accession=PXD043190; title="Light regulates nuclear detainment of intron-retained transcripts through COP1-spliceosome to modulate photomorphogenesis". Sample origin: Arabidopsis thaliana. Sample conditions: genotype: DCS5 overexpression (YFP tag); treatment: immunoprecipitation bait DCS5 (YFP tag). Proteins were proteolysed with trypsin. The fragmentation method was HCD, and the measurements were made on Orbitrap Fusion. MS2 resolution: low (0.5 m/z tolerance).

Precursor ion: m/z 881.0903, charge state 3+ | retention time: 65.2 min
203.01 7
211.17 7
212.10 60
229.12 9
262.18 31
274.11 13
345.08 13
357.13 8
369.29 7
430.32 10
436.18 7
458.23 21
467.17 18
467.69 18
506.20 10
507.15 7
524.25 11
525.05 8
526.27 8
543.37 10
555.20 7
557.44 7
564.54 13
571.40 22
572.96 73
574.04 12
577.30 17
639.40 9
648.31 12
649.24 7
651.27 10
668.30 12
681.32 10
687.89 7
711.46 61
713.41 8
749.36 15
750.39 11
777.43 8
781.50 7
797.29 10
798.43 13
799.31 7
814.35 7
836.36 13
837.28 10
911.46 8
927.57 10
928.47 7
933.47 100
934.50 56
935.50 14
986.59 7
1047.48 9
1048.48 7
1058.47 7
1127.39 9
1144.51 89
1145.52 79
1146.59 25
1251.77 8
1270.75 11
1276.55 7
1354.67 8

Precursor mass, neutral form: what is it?
2640.249 Da, found by subtracting 1.00728 from the m/z and multiplying the difference by 3.

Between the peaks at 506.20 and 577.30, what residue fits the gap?
Observed 71.10, residue mass 71.04, matched to alanine (A).

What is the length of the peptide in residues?
26 residues long.

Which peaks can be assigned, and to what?
y2+ = 262.18, y4+ = 506.20, y5+ = 577.30, y6+ = 648.31, y7+ = 749.36, y8+ = 836.36, y9+ = 933.47, y9++ = 467.17, y10+ = 1047.48, y10++ = 524.25, y11+ = 1144.51, y11++ = 572.96, y13+ = 1354.67, b2+ = 203.01, b3+ = 274.11, b4+ = 345.08, b5+ = 458.23, b6+ = 571.40, b8+ = 798.43, b9+ = 927.57, b7-NH3+ = 668.30, b8-NH3+ = 781.50, a6+ = 543.37, y6+ M+1 = 649.24, b8+ M+1 = 799.31, b9+ M+1 = 928.47, y9+ M+1 = 934.50, y10+ M+1 = 1048.48, y11+ M+1 = 1145.52

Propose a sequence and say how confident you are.
SDAALLNLEEGSSPIPNPSTAAEDSR, almost certain

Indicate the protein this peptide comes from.
Kinesin-like protein KIN-14A (KIN14A, Q9LX99), residues 1038 to 1063 (other genes whose proteins hold it: 4).

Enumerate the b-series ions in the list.
b2, b3, b4, b5, b6, b8 and b9.

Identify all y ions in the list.
y2, y4, y5, y6, y7, y8, y9, y10, y11 and y13.

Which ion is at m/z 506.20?
Ion: y4+. m/z: 506.20. Corresponds to the last 4 residues (EDSR), charge 1+.